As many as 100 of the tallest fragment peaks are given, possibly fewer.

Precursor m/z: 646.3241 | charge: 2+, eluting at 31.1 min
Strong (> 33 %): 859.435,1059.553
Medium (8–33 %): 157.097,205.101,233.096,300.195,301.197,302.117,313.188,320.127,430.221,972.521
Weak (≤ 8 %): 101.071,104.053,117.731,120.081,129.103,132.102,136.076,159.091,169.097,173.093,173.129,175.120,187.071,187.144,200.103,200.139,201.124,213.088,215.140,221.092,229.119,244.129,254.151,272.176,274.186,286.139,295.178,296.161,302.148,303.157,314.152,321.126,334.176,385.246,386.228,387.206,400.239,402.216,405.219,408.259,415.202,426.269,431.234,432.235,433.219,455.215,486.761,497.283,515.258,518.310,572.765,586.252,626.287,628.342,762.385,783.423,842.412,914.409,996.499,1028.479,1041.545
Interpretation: TMSLPDELMVR (0.99)
Theoretical neutral mass: 1290.6312 Da; Precursor mass error: +1.9 ppm; Matched intensity: 68%; Measured neutral mass: 1290.634 Da; Order not fixed by the main ion series: T1-M2, D6-E7, L8-M9
Assigned peaks: 859.435 y7 | 1059.553 y9 | 205.101 a2 | 302.117 b3-H2O | 233.096 b2 | 320.127 b3 | 430.221 y7 2+ | 972.521 y8 | 415.202 b4-H2O | 173.129 internal SL-CO | 762.385 y6 | 518.310 y4 | 405.219 a4 | 175.120 y1 | 104.053 Imm-M | 842.412 y7-NH3 | 201.124 internal SL | 213.088 internal PD | 455.215 internal LPDE | 586.252 internal PDELM | 486.761 y8 2+ | 433.219 b4 | 274.186 y2 | 1041.545 y9-H2O

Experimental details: Recorded for this sample: organism: Desulfofundulus kuznetsovii; strain: TPOSR; material: cells; genotype: wild type; treatment: electron donor: butanol; dose: 5 mM; medium: sulfate basal medium with cobalt and vitamin B12; time: mid-exponential phase; setting: 55 °C. Enzyme: trypsin. Fragment spectra were generated by HCD and measured on Orbitrap Exploris 480.